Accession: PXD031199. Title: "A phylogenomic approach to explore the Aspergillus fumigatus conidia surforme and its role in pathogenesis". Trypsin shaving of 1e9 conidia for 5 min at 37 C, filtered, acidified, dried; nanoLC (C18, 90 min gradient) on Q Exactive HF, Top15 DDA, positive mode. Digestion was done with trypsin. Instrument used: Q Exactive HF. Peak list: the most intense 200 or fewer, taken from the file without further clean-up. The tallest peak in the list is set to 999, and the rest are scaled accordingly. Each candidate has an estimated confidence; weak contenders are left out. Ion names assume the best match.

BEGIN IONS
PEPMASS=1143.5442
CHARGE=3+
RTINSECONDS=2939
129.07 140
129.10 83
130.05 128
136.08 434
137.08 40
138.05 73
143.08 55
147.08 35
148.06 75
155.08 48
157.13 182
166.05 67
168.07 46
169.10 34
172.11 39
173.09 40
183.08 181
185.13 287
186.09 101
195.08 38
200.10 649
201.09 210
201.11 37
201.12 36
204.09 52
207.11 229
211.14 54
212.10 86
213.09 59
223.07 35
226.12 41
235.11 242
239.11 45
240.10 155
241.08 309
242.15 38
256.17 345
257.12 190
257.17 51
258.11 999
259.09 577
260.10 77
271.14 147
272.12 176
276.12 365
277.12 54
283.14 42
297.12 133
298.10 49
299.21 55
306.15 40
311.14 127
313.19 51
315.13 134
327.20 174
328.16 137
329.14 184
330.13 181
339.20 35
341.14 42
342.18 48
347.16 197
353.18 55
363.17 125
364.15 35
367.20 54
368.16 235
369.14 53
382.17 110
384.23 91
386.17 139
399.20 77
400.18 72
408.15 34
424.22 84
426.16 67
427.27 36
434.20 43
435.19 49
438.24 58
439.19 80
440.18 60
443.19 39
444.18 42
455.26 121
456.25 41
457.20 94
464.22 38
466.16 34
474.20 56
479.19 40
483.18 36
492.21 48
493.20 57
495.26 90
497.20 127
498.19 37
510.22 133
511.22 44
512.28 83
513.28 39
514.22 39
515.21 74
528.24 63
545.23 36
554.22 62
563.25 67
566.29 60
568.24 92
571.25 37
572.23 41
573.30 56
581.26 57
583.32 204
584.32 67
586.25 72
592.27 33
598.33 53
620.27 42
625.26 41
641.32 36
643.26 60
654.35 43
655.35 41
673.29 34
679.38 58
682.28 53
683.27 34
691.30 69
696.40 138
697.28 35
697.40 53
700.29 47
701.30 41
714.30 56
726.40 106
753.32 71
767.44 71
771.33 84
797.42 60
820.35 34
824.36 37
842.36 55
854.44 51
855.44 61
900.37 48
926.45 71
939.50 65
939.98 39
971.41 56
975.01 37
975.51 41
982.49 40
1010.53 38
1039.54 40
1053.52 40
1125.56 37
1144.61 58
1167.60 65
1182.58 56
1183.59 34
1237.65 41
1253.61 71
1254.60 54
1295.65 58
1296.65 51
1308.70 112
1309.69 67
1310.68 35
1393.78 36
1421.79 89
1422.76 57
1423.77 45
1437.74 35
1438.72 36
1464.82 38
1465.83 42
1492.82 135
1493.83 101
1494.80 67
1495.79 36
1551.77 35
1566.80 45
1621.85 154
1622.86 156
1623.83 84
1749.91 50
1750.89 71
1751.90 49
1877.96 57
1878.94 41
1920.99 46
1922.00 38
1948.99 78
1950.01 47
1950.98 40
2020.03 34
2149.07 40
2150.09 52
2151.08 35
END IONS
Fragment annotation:
int(GA)	129.07
y1-H2O	130.05
imm(Y)	136.08
imm(Y) isotope	137.08
int(AA)	143.08
y1	148.06
a2	157.13
int(AQ-CO)	172.11
int(AE-CO)	173.09
int(AE-H2O)	183.08
b2	185.13
int(GQ)	186.09
int(AQ)	200.10
int(AE)	201.09
int(AQ) isotope	201.11
int(AY-CO)	207.11
int(AY)	235.11
int(QL)	242.15
b3	256.17
int(QQ)	257.12
b3 isotope	257.17
y2-H2O	258.11
y2-NH3	259.09
y2-NH3 isotope	260.10
int(AAQ)	271.14
int(AAE)	272.12
y2	276.12
y2 isotope	277.12
int(EGQ-H2O)	297.12
a4	299.21
int(AYA)	306.15
int(QLA)	313.19
int(EGQ)	315.13
b4	327.20
int(AQQ)	328.16
y3-H2O	329.14
y3-NH3	330.13
y3	347.16
int(YAQ)	363.17
int(EAY)	364.15
int(EQQ-H2O)	368.16
int(LAAQ)	384.23
int(EQQ)	386.17
int(AAQQ)	399.20
int(QAAE)	400.18
a5	427.27
int(AYAQ)	434.20
int(AEAY)	435.19
b5-NH3	438.24
int(EGQE)	444.18
b5	455.26
int(AEQQ)	457.20
y4-H2O	492.21
y4-NH3	493.20
y4	510.22
y5-H2O	563.25
b6-NH3	566.29
y5	581.26
b6	583.32
b6 isotope	584.32
b7-NH3	679.38
b7	696.40
b8	767.44
y8-H2O	820.35
b17++	939.50
b18++	975.01
b18++ isotope	975.51
b19++	1010.53
b22++	1167.60
b12	1308.70
b12 isotope	1309.69
b13	1421.79
a14	1464.82
a14 isotope	1465.83
b14	1492.82
b14 isotope	1493.83
b15	1621.85
b15 isotope	1622.86
b16	1749.91
b19	2020.03
Candidates, best first:
1. ALAAQQLAEQQRIAEQQAAEGQEGAGAEAYAQE [50%]
2. ALAAQQLAEQQRLAEQQAAEGQEGAGAEAYAQE [50%]